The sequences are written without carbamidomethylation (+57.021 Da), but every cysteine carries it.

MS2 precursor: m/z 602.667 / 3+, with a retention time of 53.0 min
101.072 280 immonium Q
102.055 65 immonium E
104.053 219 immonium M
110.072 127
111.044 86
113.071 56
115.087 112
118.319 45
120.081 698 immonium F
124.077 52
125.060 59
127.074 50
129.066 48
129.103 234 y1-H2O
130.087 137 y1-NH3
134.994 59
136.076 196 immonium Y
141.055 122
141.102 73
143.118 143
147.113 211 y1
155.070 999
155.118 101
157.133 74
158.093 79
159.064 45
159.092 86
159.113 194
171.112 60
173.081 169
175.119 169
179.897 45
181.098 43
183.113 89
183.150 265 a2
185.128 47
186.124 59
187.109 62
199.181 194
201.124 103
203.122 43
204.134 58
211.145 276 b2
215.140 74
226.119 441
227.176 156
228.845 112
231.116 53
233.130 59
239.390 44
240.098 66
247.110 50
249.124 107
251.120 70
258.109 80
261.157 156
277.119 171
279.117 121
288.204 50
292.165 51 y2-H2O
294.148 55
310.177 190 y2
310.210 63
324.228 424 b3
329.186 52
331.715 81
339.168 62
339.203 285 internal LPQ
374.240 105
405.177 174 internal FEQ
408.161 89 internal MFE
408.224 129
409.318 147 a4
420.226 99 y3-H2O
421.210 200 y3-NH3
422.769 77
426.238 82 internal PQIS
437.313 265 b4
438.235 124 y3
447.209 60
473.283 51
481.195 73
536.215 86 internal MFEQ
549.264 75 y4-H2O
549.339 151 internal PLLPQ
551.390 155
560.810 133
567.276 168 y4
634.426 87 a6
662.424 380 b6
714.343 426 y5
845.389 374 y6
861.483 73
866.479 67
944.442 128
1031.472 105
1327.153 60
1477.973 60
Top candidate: LPLLPQISVMFEQYK
Match confidence: very strong
Chemical formula: C86H136N18O22S
Matched intensity: 47%
Bond coverage: 10 of 14
Observed mass: 1804.979 Da
Residues the ladder does not order: L1-P2, P5-Q6, I7-V9

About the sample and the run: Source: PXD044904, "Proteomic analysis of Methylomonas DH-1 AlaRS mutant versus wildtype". The origin of the sample is Methylomonas sp. Sample details: strain: DH-1; material: cells; medium: nitrate mineral salts medium with 20% methane. The peptides result from digestion with trypsin. Acquisition details: instrument Q Exactive Plus, fragmentation HCD.